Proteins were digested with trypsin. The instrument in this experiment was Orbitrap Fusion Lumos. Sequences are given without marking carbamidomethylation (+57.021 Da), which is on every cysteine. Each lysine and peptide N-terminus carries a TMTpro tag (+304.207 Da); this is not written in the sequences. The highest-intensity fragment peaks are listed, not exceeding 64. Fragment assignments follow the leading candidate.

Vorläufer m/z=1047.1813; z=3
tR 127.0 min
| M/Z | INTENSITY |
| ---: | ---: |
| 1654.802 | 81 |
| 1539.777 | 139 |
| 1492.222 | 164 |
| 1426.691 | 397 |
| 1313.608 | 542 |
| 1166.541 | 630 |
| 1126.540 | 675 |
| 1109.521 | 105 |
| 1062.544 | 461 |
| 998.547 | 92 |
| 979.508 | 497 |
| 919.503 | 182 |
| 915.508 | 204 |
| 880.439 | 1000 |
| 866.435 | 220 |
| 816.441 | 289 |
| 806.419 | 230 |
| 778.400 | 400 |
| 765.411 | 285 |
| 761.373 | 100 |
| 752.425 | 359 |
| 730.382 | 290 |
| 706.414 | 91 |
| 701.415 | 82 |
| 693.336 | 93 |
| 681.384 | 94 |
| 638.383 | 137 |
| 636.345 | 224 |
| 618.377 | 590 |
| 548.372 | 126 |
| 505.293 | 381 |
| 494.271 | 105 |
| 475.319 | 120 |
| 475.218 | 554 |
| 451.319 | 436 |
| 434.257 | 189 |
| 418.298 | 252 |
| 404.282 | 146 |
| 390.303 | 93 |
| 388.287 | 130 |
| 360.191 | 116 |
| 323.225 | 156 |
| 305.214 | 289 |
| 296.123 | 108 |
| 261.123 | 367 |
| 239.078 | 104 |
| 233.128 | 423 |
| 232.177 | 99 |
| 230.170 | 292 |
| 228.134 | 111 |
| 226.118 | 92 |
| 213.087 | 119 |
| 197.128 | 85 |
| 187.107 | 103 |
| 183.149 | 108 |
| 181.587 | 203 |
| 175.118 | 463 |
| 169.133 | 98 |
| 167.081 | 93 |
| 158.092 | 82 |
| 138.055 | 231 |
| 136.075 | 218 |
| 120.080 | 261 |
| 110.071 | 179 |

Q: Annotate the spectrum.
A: 175.118 [y(1)]; 494.271 [y(4)]; 636.345 [y(6)]; 866.435 [y(8)]; 1109.521 [y(10)]; 1166.541 [y(11)]; 1313.608 [y(12)]; 1426.691 [y(13)]; 1539.777 [y(14)]; 1654.802 [y(15)]; 434.257 [b(1)]; 505.293 [b(2)]; 618.377 [b(3)]; 765.411 [b(4)]; 880.439 [b(5)]; 979.508 [b(6)]; 1126.540 [b(7)]; 158.092 [y(1)-NH3]; 701.415 [b(4)-CH4SO]; 816.441 [b(5)-CH4SO]; 915.508 [b(6)-CH4SO]; 1062.544 [b(7)-CH4SO]; 233.128 [int. PY-CO]; 261.123 [int. PY]; 360.191 [int. PYV]; 475.218 [int. LM[+15.9949]DV]; 120.080 [F immonium]; 136.075 [Y immonium]; 305.214 [intact tag]

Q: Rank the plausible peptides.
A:
* EALM[+15.9949]DVM[+15.9949]PYVDILFGNETEAATFAR (99%)

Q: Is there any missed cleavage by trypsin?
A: No missed cleavages.

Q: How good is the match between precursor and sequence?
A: The calculated value is m/z 1047.1811, and the resulting error is +0.2 ppm.